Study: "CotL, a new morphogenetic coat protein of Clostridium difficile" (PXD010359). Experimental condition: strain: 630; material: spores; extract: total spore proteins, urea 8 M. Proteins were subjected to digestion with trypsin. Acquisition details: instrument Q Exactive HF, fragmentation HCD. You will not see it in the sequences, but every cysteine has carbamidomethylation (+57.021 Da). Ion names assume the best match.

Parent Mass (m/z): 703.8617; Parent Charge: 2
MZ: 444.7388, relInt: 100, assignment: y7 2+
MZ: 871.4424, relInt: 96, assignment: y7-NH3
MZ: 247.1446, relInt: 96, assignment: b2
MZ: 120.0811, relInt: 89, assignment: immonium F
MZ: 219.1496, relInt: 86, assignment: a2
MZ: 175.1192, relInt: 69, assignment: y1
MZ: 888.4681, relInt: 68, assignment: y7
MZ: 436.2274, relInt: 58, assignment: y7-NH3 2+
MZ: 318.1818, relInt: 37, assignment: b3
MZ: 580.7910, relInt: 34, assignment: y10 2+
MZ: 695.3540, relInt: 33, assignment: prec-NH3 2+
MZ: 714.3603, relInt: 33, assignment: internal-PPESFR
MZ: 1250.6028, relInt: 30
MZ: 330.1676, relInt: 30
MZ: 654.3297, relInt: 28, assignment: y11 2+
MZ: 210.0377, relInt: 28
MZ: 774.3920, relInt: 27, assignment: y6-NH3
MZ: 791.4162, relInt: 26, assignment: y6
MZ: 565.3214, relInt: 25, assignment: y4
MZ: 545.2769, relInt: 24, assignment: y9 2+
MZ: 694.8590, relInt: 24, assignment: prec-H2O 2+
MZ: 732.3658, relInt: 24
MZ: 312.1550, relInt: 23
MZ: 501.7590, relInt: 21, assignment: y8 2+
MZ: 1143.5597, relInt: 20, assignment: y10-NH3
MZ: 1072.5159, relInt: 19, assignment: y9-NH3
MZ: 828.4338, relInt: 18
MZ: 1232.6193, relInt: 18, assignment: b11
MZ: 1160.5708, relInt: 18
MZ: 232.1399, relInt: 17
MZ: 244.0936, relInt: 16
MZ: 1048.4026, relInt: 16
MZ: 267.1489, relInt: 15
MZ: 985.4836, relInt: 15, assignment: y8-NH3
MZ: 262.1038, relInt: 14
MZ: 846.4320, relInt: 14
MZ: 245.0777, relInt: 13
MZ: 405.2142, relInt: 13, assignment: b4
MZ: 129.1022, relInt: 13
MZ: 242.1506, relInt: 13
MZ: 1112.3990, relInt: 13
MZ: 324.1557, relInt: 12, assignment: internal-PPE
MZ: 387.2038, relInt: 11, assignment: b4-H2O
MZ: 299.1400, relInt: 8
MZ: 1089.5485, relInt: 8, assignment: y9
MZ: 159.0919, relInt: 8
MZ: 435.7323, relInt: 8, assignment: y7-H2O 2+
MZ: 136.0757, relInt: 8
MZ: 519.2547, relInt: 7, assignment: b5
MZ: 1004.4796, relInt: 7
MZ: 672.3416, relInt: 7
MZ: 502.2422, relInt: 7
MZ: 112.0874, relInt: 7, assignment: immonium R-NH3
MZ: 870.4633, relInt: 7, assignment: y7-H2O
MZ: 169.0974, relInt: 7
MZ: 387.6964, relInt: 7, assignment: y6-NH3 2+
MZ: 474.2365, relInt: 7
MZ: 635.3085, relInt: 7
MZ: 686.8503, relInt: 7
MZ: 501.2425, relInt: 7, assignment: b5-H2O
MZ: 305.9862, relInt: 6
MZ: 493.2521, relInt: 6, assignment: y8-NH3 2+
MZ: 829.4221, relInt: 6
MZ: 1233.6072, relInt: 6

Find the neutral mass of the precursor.
The m/z less the proton mass (1.00728), all multiplied by 2, is 1405.709 Da.

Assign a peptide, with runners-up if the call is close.
VFASNPPESFRR
Match probability: 99%
Close rivals: nothing close